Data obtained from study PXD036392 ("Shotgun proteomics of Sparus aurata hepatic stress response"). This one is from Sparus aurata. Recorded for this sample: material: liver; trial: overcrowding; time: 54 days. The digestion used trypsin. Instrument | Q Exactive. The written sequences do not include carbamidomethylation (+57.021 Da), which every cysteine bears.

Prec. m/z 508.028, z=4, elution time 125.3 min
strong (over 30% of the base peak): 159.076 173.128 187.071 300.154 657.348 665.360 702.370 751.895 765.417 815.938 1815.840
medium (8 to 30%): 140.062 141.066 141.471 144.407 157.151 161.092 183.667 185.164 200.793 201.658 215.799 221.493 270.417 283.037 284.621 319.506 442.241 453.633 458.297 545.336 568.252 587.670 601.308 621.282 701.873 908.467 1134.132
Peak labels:
mz,ion
545.336,y4
665.360,y10^2
765.417,y12^2
815.938,y13^2
187.071,b2
300.154,b3
657.348,y5-NH3
159.076,a2
Best candidate: DALVTSIQEELRELREK
Posterior probability: 90%
PTMs: none | Theoretical neutral mass: 2028.0851 Da | Intensity explained: 37% | Bonds covered: 6 of 16